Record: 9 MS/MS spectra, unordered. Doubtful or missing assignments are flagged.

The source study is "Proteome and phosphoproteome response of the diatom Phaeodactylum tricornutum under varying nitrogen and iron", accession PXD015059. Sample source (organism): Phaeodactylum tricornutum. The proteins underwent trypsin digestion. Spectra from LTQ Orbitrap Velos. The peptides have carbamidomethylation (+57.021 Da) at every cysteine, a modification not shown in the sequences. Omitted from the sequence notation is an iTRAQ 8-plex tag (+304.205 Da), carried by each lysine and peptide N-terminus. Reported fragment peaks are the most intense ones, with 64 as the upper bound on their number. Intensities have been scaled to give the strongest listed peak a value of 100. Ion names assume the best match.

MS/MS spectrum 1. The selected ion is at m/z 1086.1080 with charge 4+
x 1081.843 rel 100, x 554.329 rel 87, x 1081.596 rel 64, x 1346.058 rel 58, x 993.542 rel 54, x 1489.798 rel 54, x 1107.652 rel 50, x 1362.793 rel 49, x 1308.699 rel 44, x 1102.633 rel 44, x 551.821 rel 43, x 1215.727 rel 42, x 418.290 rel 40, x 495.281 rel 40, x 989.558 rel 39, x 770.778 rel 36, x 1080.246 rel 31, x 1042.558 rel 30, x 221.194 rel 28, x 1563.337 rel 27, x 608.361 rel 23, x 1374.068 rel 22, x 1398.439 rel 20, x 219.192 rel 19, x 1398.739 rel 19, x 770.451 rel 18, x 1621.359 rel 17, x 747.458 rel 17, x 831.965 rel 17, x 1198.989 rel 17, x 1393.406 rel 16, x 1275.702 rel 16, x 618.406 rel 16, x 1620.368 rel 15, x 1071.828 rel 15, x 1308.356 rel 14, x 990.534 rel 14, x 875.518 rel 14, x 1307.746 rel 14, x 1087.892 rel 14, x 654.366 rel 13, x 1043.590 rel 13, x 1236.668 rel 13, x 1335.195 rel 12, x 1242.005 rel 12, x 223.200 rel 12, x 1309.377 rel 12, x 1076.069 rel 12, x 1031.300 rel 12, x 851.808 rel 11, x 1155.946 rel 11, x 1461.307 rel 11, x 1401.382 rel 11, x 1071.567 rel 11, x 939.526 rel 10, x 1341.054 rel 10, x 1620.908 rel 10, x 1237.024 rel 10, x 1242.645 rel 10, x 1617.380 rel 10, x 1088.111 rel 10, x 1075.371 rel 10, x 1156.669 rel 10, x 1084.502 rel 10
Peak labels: [(1107.652, "y8"), (554.329, "y8^2"), (1307.746, "y10 +AE"), (654.366, "y10^2"), (831.965, "y13^2 +ELL"), (770.451, "y16^3 +KVD"), (851.808, "y18^3 +ED"), (1489.798, "y22^2"), (993.542, "y22^3"), (1563.337, "y23^2 +F"), (1042.558, "y23^3"), (1080.246, "y24^3 +I"), (1155.946, "y26^3 +NI"), (1308.356, "y30^3"), (418.290, "b1 +L"), (618.406, "b3 +TV"), (747.458, "b4 +E"), (875.518, "b5 +Q"), (989.558, "b6 +N"), (1102.633, "b7 +I"), (1215.727, "b8 +I"), (1362.793, "b9 +F"), (1617.380, "b23^2"), (1081.596, "parent-NH3^4"), (1081.843, "parent-NH3^4+i"), (1308.699, "y30^3+i")]
Call: LTVEQNIIFPNVDEDKVDELLAEPAFGAGKR isolated at M+1
Posterior probability: 0.90
Also possible: nothing close
Explained intensity: 58%; Observed mass: 4340.403 Da (M+1 peak)

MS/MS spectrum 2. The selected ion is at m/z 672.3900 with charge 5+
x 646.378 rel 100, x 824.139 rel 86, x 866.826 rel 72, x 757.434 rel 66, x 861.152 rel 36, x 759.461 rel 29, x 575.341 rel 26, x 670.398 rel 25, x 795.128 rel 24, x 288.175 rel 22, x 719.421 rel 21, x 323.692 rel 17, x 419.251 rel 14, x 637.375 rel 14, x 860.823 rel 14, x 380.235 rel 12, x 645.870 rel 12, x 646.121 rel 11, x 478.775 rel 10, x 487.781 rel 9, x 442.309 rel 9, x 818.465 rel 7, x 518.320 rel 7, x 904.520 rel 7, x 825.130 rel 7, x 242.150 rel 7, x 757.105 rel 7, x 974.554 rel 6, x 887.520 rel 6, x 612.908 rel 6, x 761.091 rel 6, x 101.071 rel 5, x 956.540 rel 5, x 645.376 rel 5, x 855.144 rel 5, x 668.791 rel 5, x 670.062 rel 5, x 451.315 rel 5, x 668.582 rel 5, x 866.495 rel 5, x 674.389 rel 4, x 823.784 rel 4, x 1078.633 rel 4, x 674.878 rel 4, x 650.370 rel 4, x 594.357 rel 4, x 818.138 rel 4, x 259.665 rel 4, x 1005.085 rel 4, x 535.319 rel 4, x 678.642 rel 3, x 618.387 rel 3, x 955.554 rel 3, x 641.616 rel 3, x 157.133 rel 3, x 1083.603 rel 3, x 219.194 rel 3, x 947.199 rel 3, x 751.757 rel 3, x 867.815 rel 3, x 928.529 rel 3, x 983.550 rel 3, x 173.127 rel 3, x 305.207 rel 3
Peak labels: [(451.315, "y1 +K"), (442.309, "y2^2 +K"), (612.908, "y5^2 +LID"), (594.357, "y10^3"), (955.554, "y11^2 +E"), (637.375, "y11^3"), (1005.085, "y12^2 +V"), (670.398, "y12^3"), (1078.633, "y13^2 +F"), (719.421, "y13^3"), (757.434, "y14^3 +N"), (795.128, "y15^3 +L"), (824.139, "y16^3 +S"), (866.826, "y17^3 +Q"), (904.520, "y18^3 +I"), (947.199, "y20^3 +GA"), (419.251, "b1 +N"), (518.320, "b2 +V"), (575.341, "b3 +G"), (646.378, "b4 +A"), (759.461, "b5 +I"), (887.520, "b6 +Q"), (974.554, "b7 +S"), (956.540, "b7-H2O"), (618.387, "a4"), (668.582, "parent-H2O^5"), (668.791, "parent-NH3^5"), (242.150, "int(IQ)"), (101.071, "imm Q")]
Call: NVGAIQSLNFVEVGREDLIDKK isolated at M+1
Posterior probability: 0.90
Also possible: NVGAIQSLN(+0.98)FVEVGREDLIDKK (0.05)
A deamidated peptide is hard to tell from a heavier isotope of the unmodified one.
Explained intensity: 69%; Observed mass: 3356.914 Da (M+1 peak)

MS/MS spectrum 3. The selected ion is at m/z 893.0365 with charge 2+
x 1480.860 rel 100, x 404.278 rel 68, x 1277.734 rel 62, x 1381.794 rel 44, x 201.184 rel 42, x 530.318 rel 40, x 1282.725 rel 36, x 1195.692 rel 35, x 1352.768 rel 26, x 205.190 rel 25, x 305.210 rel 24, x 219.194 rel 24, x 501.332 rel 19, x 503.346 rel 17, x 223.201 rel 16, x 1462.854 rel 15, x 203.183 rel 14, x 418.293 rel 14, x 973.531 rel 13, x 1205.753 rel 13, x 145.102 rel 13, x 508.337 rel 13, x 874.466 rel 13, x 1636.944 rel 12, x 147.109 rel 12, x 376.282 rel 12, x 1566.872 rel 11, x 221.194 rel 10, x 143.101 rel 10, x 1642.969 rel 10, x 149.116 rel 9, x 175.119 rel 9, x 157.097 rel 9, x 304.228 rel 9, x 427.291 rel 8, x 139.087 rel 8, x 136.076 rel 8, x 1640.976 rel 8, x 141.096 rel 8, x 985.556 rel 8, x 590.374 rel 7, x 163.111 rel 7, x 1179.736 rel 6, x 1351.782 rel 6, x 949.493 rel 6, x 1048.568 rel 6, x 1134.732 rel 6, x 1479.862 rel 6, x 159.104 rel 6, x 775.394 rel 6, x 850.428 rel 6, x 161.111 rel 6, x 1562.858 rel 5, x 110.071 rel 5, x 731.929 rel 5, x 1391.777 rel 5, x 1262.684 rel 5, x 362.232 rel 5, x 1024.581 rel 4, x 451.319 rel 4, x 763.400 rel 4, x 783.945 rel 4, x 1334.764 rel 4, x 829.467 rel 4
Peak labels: [(451.319, "y1 +K"), (508.337, "y2 +G"), (829.467, "y5 +AID(+21.98)"), (985.556, "y7 +GV"), (1195.692, "y9 +PL"), (1282.725, "y10 +S"), (1381.794, "y11 +V"), (404.278, "b1 +V"), (503.346, "b2 +V"), (590.374, "b3 +S"), (1277.734, "b10"), (1334.764, "b11 +G"), (376.282, "a1"), (305.210, "tag ion")]
Call: VVSPLGVAIDGK and a sodium ion in place of a proton (+21.982 Da), position not fixed by the fragments
Posterior probability: 0.90
Also possible: nothing close
Observed mass: 1784.058 Da

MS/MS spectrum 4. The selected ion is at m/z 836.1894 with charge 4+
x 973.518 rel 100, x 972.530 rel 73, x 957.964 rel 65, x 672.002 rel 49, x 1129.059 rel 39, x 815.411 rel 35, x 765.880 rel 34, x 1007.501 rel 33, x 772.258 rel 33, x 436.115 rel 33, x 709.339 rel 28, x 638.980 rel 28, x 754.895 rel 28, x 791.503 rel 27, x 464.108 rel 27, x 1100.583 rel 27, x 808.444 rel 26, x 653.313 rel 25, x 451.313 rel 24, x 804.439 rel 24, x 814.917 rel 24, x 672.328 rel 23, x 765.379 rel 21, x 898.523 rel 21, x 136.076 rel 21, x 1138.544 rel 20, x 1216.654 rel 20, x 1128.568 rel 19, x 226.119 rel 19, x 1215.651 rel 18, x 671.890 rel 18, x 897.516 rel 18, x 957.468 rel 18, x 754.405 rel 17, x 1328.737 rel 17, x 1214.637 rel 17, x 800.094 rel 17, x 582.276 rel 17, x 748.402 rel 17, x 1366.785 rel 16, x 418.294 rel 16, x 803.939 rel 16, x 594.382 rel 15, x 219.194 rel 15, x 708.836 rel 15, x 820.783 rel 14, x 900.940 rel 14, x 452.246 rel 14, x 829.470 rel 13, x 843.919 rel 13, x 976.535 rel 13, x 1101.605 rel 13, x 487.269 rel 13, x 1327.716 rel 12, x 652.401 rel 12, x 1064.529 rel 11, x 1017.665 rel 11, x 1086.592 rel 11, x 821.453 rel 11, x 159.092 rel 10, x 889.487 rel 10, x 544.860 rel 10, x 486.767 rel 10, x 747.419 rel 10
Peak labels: [(747.419, "y6"), (972.530, "y8 +PQ"), (486.767, "y8^2"), (1214.637, "y10 +EL"), (1327.716, "y11 +I"), (452.246, "b1 +M(+15.99)"), (708.836, "b9^2"), (765.379, "b10^2 +L"), (814.917, "b11^2 +V"), (900.940, "b13^2 +GN(+0.98)"), (957.964, "b14^2 +N"), (1007.501, "b15^2 +V"), (1128.568, "b17^2 +IE"), (136.076, "imm Y"), (487.269, "y8^2+i"), (709.339, "b9^2+i"), (765.880, "b10^2+i"), (1215.651, "y10+i"), (1216.654, "y10+2i")]
Call: M(+15.99)RETYESAQLVGN(+0.98)NVIELPQPLQYAR isolated at M+1
Posterior probability: 0.65
Also possible: M(+15.99)RETYESAQLVGNN(+0.98)VIELPQPLQYAR isolated at M+1 (0.10); M(+15.99)RETYESAQ(+0.98)LVGNNVIELPQPLQYAR isolated at M+1 (0.05)
Observed mass: 3340.728 Da (M+1 peak)

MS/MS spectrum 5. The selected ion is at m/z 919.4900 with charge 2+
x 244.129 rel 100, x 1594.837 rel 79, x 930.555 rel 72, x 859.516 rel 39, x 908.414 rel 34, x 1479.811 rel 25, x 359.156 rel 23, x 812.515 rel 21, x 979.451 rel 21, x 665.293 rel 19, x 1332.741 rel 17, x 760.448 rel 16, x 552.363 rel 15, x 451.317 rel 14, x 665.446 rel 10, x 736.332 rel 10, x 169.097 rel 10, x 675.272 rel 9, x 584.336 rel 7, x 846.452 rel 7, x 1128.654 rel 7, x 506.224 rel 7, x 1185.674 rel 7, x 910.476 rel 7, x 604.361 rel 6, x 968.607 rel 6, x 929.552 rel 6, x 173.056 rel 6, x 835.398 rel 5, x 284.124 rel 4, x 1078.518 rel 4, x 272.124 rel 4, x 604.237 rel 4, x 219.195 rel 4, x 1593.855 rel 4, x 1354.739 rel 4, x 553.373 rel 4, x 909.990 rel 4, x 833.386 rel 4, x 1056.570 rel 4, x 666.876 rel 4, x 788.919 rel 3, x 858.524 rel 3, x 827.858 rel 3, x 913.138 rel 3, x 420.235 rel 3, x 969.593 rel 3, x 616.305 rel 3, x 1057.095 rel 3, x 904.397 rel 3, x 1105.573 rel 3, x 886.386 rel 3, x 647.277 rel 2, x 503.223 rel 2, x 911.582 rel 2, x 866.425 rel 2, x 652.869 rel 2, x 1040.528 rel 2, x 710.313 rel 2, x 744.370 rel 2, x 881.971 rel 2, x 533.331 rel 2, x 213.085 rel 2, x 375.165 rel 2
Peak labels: [(244.129, "y3 +PAG"), (359.156, "y4 +D"), (506.224, "y5 +F"), (710.313, "y7 +GF"), (908.414, "y9 +PT"), (979.451, "y10 +A"), (1078.518, "y11 +V"), (420.235, "b1 +D"), (604.361, "b3 +LA"), (760.448, "b5 +GV"), (859.516, "b6 +V"), (930.555, "b7 +A"), (1128.654, "b9 +PT"), (1185.674, "b10 +G"), (1332.741, "b11 +F"), (1479.811, "b12 +F"), (1594.837, "b13 +D"), (910.476, "parent-H2O^2"), (169.097, "int(AP)"), (213.085, "int(DP)"), (284.124, "int(DPA)"), (665.293, "int(PTGFFD)")]
Call: DLAGVVAPTGFFDPAG
Posterior probability: 0.99
Also possible: nothing close
Precursor mass error: +4.9 ppm; Explained intensity: 71%; Observed mass: 1836.965 Da

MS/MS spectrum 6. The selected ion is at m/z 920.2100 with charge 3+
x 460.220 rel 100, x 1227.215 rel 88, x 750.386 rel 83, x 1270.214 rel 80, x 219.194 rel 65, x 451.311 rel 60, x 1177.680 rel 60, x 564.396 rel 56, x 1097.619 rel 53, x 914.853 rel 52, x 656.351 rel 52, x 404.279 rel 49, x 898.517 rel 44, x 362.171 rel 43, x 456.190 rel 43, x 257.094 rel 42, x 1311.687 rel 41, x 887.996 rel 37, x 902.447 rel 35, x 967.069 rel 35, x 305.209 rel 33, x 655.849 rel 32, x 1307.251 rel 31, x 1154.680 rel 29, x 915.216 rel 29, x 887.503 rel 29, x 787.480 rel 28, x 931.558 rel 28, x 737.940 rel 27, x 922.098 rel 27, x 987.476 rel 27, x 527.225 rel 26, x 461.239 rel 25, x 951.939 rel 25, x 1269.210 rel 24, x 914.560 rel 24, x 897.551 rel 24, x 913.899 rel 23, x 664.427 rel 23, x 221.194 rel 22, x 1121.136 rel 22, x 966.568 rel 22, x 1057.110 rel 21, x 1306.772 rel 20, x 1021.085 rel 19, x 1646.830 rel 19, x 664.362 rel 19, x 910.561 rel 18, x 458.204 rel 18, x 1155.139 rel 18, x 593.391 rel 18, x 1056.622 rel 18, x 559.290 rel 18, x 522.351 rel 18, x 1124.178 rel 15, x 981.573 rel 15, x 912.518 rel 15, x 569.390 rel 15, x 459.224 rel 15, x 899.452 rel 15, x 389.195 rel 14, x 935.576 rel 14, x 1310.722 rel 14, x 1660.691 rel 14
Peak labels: [(451.311, "y1 +K"), (564.396, "y2 +I"), (897.551, "y5 +AFD"), (935.576, "y12^2"), (1021.085, "y14^2 +GN"), (1056.622, "y15^2 +A"), (1121.136, "y16^2 +E"), (1177.680, "y17^2 +L"), (404.279, "b1 +V"), (737.940, "b9^2"), (787.480, "b10^2 +V"), (966.568, "b14^2"), (1097.619, "b16^2 +FD"), (967.069, "b14^2+i")]
Call: VLEAGNPGKVSTVAFDIK isolated at M+1
Posterior probability: 0.99
Also possible: nothing close
Explained intensity: 24%; Observed mass: 2757.608 Da (M+1 peak)

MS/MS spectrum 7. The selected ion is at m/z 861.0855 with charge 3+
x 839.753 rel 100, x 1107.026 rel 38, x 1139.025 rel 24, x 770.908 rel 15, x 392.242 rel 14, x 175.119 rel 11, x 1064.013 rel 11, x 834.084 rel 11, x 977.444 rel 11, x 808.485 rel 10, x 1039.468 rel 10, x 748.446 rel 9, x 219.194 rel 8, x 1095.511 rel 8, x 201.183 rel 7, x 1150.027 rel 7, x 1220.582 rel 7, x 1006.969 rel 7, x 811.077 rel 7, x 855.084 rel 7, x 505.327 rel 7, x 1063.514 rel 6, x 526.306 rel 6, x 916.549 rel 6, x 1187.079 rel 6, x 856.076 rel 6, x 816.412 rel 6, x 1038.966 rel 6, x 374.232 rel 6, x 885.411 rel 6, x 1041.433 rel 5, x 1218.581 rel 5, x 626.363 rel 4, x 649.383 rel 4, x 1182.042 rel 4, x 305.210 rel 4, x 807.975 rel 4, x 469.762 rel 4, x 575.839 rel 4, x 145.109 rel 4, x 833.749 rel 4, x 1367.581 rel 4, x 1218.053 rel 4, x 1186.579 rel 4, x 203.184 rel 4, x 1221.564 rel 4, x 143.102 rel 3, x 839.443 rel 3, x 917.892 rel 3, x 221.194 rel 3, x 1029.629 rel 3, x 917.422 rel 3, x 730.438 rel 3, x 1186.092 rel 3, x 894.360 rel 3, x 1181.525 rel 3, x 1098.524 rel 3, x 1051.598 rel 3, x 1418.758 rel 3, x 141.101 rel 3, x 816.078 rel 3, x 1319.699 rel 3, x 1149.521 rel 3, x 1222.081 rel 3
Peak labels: [(175.119, "y1 +R"), (894.360, "y8"), (1041.433, "y9 +F"), (917.422, "y17^2"), (1038.966, "y20^2 +GSV"), (1095.511, "y21^2 +L"), (392.242, "b1 +S"), (505.327, "b2 +L"), (649.383, "b4 +GS"), (748.446, "b5 +V"), (916.549, "b7 +PA"), (1029.629, "b8 +I"), (977.444, "y9-CH4SO"), (885.411, "y17-CH4SO^2"), (1006.969, "y20-CH4SO^2"), (1063.514, "y21-CH4SO^2"), (730.438, "b5-H2O"), (839.753, "parent-CH4SO^3"), (855.084, "parent-H2O^3"), (305.210, "tag ion"), (1039.468, "y20^2+i"), (1064.013, "y21-CH4SO^2+i")]
Call: SLGSVPAIVTSSDFGNSANM(+15.99)ER, carrying a sodium ion in place of a proton (+21.982 Da) at an undetermined site
Posterior probability: 0.40
Also possible: nothing close
Observed mass: 2580.235 Da

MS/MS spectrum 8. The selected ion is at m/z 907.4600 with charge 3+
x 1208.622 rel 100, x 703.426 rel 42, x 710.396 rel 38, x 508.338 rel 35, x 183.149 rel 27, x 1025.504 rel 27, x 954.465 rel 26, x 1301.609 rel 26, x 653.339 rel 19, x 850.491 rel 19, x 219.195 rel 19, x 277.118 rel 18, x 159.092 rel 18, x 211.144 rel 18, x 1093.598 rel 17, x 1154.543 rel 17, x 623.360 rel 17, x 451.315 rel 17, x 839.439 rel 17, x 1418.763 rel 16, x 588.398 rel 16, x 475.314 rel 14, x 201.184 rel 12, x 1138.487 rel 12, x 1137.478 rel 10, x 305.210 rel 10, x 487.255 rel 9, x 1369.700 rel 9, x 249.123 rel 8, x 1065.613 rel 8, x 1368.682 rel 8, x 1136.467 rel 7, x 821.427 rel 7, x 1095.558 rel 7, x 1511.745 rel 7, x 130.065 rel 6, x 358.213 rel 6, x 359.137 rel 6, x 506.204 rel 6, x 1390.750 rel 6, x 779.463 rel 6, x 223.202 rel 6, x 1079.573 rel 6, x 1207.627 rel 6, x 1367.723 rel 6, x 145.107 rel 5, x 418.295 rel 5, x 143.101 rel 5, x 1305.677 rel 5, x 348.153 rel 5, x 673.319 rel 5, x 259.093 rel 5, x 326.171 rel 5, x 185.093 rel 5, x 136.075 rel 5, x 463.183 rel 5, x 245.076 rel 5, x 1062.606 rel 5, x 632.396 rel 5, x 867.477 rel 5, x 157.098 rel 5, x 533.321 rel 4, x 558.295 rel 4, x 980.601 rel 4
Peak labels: [(451.315, "y1 +K"), (508.338, "y2 +G"), (623.360, "y3 +D"), (710.396, "y4 +S"), (839.439, "y5 +E"), (954.465, "y6 +D"), (1025.504, "y7 +A"), (1154.543, "y8 +E"), (1301.609, "y9 +F"), (1511.745, "y11 +PI"), (475.314, "b2 +GL"), (588.398, "b3 +L"), (703.426, "b4 +D"), (850.491, "b5 +F"), (1093.598, "b7 +GW"), (1208.622, "b8 +D"), (1305.677, "b9 +P"), (1418.763, "b10 +I"), (821.427, "y5-H2O"), (183.149, "int(PI-CO)"), (211.144, "int(PI)"), (245.076, "int(DE)"), (249.123, "int(FE-CO)"), (277.118, "int(FE)"), (326.171, "int(DPI)"), (348.153, "int(FEA)"), (358.213, "int(PIF)"), (463.183, "int(FEAD)"), (487.255, "int(PIFE)"), (506.204, "int(DFGW)"), (673.319, "int(PIFEAD)"), (159.092, "imm W"), (305.210, "tag ion")]
Call: GLLDFGWDPIFEADESDGK isolated at M+1
Posterior probability: 0.99
Also possible: nothing close
Explained intensity: 73%; Observed mass: 2719.358 Da (M+1 peak)

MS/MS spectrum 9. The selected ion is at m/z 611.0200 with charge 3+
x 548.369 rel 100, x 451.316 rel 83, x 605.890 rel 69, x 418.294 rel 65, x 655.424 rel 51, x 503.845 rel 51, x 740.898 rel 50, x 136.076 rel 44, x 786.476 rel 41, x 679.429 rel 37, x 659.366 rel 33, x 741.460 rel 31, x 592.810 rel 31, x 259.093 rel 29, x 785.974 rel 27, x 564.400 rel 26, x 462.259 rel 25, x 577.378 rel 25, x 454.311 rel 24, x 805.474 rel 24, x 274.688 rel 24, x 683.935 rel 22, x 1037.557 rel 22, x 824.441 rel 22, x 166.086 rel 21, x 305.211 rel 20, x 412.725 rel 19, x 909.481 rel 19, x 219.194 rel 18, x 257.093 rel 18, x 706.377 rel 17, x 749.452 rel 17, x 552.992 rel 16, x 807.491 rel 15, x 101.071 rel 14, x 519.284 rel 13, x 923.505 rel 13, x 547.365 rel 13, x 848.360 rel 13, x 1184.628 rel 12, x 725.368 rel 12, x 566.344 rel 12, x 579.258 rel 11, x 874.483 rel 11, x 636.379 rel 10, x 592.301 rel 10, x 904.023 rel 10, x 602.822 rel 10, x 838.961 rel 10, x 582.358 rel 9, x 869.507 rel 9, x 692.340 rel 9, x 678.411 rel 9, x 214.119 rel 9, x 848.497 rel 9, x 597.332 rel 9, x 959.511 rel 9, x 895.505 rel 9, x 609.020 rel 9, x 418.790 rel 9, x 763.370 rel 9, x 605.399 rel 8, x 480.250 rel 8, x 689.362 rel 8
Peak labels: [(451.316, "y1 +K"), (564.400, "y2 +I"), (679.429, "y3 +D"), (807.491, "y4 +Q"), (706.377, "y9^2"), (418.294, "b1 +I"), (678.411, "b3 +PY"), (749.452, "b4 +A"), (909.481, "b5 +C"), (547.365, "y2-NH3"), (101.071, "imm Q"), (136.076, "imm Y"), (305.211, "tag ion"), (548.369, "y2-NH3+i")]
Call: IPYACLQDIK isolated at M+2
Posterior probability: 0.99
Also possible: nothing close
Explained intensity: 33%; Observed mass: 1830.038 Da (M+2 peak)